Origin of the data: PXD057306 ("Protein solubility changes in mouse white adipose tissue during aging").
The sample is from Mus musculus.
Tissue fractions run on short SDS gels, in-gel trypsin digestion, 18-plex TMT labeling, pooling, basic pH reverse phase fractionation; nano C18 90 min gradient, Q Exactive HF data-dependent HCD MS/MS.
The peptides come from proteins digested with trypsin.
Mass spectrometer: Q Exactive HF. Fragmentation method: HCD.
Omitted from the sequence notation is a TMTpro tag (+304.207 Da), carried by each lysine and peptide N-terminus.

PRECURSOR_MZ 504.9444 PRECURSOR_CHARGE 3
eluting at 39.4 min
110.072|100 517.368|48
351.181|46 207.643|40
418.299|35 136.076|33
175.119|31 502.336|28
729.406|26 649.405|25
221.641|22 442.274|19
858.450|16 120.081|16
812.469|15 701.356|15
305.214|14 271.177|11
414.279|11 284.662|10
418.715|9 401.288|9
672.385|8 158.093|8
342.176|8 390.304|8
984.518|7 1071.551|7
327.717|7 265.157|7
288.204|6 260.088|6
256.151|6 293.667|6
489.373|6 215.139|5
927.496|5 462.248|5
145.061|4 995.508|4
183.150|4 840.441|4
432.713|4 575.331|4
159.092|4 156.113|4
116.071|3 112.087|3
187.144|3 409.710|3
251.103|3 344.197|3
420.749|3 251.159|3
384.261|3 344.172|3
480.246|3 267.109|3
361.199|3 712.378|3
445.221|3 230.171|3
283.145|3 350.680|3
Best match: HSGDYFTLLR (confidence 99%)
Precursor error: +3.7 ppm; Share of listed intensity explained: 64%; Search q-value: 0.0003; Protein's organism: Mus musculus; Observed mass: 1511.811 Da; Order taken from the database: none
Identified fragments:
110.072,Imm-H
112.087,Imm-R-17
120.081,Imm-F
136.076,Imm-Y
145.061,internal-SG
158.093,y1-17
175.119,y1
187.144,internal-TL-28
215.139,internal-TL
221.641,b1(2+)
256.151,b2-18(2+)
260.088,internal-SGD
265.157,b2(2+)
271.177,y2-17
284.662,b3-18(2+)
288.204,y2
293.667,b3(2+)
305.214,intact tag
342.176,b4-18(2+)
351.181,b4(2+)
384.261,y3-17
401.288,y3
414.279,a1
432.713,b5(2+)
442.274,b1
502.336,y4
649.405,y5
701.356,b4
812.469,y6
927.496,y7
984.518,y8
1071.551,y9
Apparently also in the isolation window: LVHEGPLTWR, charge 3, m/z 504.63; its peaks: y2 361.199, y3 462.248, b2 517.368, y4 575.331, y5 672.385, y6 729.406, y7 858.450, y8 995.508